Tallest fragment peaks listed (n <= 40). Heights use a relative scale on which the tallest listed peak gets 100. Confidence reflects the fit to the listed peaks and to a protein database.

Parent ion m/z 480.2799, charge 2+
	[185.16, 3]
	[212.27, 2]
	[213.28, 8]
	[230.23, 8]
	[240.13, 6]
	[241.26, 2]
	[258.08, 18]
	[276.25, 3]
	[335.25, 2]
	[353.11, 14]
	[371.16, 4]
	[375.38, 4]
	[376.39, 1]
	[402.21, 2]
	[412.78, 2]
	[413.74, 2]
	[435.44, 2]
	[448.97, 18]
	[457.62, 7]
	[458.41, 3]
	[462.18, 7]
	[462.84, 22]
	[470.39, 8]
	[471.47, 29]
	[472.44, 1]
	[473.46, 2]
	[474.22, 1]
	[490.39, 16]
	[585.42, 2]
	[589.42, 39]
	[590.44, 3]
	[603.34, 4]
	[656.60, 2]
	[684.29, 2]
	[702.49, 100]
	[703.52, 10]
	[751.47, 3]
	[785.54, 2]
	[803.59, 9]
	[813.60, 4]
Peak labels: 276.25 (y2) | 375.38 (y3) | 490.39 (y4) | 589.42 (y5) | 702.49 (y6) | 803.59 (y7) | 258.08 (b2) | 371.16 (b3) | 470.39 (b4) | 585.42 (b5) | 240.13 (b2-H2O) | 230.23 (a2) | 471.47 (precursor-H2O++) | 376.39 (y3 isotope) | 590.44 (y5 isotope) | 703.52 (y6 isotope)
Ranked matches:
  [+57.0215]-VTLVDVTR (0.85)
Chemical formula: C41H74N12O14
Calculated mass: 958.5447 Da
Mass error: +0.5 ppm
Cleavages seen: 6 of 7
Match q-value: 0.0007
Measured neutral mass: 958.545 Da

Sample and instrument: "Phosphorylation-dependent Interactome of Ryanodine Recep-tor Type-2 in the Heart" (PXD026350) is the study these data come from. Source organism: Mus musculus. Experimental condition: material: heart ventricle lysate; treatment: anti-RyR2 antibody. Peptides were generated by digestion with trypsin. Note that the data were acquired on LTQ Orbitrap Discovery with CID fragmentation. The fragment scans are low resolution (about ±0.5 m/z).